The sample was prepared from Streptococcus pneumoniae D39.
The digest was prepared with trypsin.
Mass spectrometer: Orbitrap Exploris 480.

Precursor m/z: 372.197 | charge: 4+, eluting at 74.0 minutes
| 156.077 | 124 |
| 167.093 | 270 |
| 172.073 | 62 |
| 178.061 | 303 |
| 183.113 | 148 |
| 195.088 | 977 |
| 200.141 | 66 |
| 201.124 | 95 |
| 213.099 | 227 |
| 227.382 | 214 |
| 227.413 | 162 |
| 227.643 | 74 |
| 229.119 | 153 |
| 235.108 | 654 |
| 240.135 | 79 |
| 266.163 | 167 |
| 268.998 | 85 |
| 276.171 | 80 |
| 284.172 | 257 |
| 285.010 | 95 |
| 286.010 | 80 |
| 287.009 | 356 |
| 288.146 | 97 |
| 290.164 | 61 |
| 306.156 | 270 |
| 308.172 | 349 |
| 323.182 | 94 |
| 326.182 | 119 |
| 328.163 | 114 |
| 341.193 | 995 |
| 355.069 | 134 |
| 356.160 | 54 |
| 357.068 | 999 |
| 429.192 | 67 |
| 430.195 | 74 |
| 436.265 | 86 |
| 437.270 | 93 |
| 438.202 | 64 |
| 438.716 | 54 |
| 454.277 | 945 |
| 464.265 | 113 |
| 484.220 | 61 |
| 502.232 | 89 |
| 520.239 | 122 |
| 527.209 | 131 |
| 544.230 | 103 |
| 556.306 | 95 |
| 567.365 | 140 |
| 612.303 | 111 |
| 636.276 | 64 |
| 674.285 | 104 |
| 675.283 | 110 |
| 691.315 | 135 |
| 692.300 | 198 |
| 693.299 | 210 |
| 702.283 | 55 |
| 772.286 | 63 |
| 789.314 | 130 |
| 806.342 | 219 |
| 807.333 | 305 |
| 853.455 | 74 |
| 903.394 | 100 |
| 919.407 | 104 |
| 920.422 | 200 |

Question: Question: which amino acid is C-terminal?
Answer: It is lysine (K).

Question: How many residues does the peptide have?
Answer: 13 residues long.

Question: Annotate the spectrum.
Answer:
341.19	y3
454.28	y4
308.17	int. LGH
284.17	y2
266.16	y2-18
229.12	b2
567.37	y5
520.24	int. DFKE
201.12	a2
323.18	y3-18
436.27	y4-18
853.46	y8
430.20	int. KEDG
227.64	y4(2+)

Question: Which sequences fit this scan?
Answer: {"IDFKEDGNILGHK": "very high, 99%"}

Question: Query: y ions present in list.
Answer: y2, y3, y4, y5 and y8.

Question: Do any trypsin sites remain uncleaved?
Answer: missed=1; after K4.